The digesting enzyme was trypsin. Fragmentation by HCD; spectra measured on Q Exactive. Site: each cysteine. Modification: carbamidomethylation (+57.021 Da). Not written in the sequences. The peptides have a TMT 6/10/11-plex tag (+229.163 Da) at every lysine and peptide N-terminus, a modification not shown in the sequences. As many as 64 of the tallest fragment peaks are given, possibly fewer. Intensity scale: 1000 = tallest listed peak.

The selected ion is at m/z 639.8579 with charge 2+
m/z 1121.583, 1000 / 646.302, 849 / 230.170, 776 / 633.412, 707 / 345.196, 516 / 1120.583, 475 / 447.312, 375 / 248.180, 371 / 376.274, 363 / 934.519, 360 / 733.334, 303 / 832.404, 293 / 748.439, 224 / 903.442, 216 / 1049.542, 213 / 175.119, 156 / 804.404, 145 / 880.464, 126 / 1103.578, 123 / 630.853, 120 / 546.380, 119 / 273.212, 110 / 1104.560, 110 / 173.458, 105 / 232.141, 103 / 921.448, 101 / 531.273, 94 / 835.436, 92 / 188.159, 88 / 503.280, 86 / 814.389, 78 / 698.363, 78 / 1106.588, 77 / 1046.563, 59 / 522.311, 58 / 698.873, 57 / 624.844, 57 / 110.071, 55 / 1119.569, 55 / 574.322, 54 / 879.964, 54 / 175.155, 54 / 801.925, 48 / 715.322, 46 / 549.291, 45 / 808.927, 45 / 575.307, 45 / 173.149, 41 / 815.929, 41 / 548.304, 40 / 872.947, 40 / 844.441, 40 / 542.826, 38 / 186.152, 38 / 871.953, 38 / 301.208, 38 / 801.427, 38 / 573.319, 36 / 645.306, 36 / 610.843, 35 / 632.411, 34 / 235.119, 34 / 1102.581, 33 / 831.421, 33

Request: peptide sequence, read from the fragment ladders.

Precursor (2+) at m/z 639.8579: neutral mass 1277.701 Da.

y ladder from the C-terminus, baseline water + proton = 19.018:
y1 376.274: +357.256 = K(+229.16)
y2 447.312: +71.038 = A
y3 546.380: +99.068 = V
y4 633.412: +87.032 = S
y5 748.439: +115.027 = D
y6 934.519: +186.080 = W
What is left from the last y ion to MH+: 344.19 = D with the terminal +229.16

b series, read from the N-terminus, starting from a proton (1.007):
b1 345.196: +344.189 = D with the terminal +229.16
b2 531.273: +186.077 = W
b3 646.302: +115.029 = D
b4 733.334: +87.032 = S
b5 832.404: +99.070 = V
b6 903.442: +71.038 = A
Subtracting water and the last b ion from MH+: 357.26 = K(+229.16)

For the matched peptide, DWDSVAK, the calculated mass is 1277.702 Da.

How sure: 0.99
Fragment matches:
230.170,intact tag
345.196,b1
376.274,y1
447.312,y2
503.280,a2
531.273,b2
546.380,y3
630.853,precursor-18^2
633.412,y4
646.302,b3
715.322,b4-18
733.334,b4
748.439,y5
804.404,a5
814.389,b5-18
832.404,b5
903.442,b6
934.519,y6